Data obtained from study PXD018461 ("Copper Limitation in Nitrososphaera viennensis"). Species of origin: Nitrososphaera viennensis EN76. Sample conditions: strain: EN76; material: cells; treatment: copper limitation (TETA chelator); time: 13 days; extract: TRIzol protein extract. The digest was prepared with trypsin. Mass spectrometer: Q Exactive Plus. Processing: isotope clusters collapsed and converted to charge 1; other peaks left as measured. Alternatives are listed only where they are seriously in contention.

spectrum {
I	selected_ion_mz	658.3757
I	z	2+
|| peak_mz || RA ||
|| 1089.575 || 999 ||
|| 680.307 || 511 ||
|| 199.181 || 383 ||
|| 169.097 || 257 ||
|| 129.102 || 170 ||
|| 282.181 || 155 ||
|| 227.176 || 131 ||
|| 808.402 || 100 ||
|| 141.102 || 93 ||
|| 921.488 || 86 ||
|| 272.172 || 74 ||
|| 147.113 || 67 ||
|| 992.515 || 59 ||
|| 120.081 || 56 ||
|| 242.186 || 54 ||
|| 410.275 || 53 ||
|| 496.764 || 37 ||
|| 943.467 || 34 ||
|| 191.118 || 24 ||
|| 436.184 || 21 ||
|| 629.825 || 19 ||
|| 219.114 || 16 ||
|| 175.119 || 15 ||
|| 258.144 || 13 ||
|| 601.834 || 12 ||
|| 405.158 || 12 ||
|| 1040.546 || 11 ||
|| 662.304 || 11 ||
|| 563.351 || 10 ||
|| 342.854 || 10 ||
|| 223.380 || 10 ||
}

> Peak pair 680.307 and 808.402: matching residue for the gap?
That is a gap of 128.095, so it matches lysine (K) (residue mass 128.095).

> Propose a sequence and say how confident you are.
1) LLPALKPFC(cam)EK: high

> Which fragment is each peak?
{"120.081": "imm. F", "129.102": "y1-H2O", "141.102": "int. PA-CO", "147.113": "y1", "169.097": "int. PA", "199.181": "a2", "227.176": "b2", "242.186": "int. LK", "258.144": "y2-H2O", "282.181": "int. LPA", "405.158": "int. PFC(cam)", "410.275": "int. PALK", "436.184": "y3", "496.764": "y8^2+", "601.834": "y10^2+", "662.304": "y5-H2O", "680.307": "y5", "808.402": "y6", "921.488": "y7", "992.515": "y8", "1089.575": "y9"}

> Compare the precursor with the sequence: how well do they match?
Calc. m/z 658.3758, error -0.1 ppm.

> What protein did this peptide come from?
Uncharacterized protein (NVIE_004570, A0A060HN52), residues 8 to 18.

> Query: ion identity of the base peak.
The m/z 1089.575 peak is y9, meaning the last 9 residues (PALKPFCEK), charge 1+.